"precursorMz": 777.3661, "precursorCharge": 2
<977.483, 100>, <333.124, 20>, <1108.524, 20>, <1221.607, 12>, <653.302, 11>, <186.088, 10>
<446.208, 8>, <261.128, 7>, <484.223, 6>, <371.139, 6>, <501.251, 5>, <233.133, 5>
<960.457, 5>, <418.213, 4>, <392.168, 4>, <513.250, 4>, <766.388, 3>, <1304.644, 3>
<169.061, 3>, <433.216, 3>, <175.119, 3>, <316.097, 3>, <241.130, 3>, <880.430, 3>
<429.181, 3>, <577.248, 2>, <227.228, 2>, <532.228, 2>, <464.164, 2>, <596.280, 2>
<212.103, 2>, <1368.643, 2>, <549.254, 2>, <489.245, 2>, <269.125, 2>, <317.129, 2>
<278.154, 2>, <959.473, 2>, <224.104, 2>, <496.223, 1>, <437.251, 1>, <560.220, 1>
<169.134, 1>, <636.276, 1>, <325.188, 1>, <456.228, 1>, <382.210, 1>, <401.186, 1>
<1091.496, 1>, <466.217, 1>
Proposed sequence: GQM(+15.99)LMPNIGYGSNR
Confidence in the match: confident
Modified residues: oxidation on M3; Formula: C64H104N20O21S2; Theoretical neutral mass: 1552.7126 Da; Precursor mass error: +3.2 ppm; Backbone bonds with an ion: 10 of 13; Protein: 60S ribosomal protein L32 (rpl32, Q24JV1); Location: 51-64
Identified fragments: 175.12 = y1; 433.22 = y4; 596.28 = y5; 653.30 = y6; 766.39 = y7; 880.43 = y8; 977.48 = y9; 489.25 = y9(2+); 1108.52 = y10; 1221.61 = y11; 1368.64 = y12; 186.09 = b2; 333.12 = b3; 446.21 = b4; 577.25 = b5; 636.28 = y6-NH3; 959.47 = y9-H2O; 960.46 = y9-NH3; 1091.50 = y10-NH3; 1304.64 = y12-CH4SO; 169.06 = b2-NH3; 269.13 = b3-CH4SO; 316.10 = b3-NH3; 382.21 = b4-CH4SO; 429.18 = b4-NH3; 513.25 = b5-CH4SO; 560.22 = b5-NH3; 418.21 = a4; 549.25 = a5; 212.10 = int PN; 233.13 = int M(+15.99)L-CO; 261.13 = int M(+15.99)L; 325.19 = int PNI; 392.17 = int M(+15.99)LM; 456.23 = int LMPN

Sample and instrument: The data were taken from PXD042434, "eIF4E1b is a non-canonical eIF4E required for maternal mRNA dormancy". Source species: Danio rerio. The protein sample was treated with trypsin for digestion. The technique used to fragment the peptides was HCD.